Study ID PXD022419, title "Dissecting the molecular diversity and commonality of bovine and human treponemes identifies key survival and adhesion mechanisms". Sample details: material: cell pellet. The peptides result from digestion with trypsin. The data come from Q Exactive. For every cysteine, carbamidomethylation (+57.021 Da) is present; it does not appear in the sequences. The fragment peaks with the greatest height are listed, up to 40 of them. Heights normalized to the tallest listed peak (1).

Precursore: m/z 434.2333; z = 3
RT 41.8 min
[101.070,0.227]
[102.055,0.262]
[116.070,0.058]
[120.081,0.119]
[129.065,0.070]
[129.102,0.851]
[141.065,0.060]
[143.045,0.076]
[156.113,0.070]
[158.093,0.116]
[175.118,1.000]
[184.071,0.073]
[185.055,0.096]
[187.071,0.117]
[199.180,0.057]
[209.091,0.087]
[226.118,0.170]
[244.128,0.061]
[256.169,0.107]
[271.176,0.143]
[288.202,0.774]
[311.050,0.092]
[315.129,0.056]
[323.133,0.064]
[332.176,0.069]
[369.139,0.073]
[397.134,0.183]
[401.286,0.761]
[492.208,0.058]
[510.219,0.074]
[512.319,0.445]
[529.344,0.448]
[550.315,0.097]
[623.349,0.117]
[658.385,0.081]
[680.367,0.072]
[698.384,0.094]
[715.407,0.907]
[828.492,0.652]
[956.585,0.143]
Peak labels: y1 at 175.118, y2 at 288.202, y3 at 401.286, y4 at 529.344, y5 at 658.385, y6 at 715.407, y7 at 828.492, y8 at 956.585, y1-NH3 at 158.093, y2-NH3 at 271.176, y4-NH3 at 512.319, y6-NH3 at 698.384, GE internal at 187.071, DK internal at 244.128, GEQ internal at 315.129, imm(Q) at 101.070, imm(E) at 102.055
First choice: NDDKLGEQLLR, almost certain
Modifications: none
Molecular formula: C54H93N17O20
Matched intensity: 69%
Bond coverage: 8 of 10
Neutral mass: 1299.678 Da
Order not shown by the fragments: N1-D3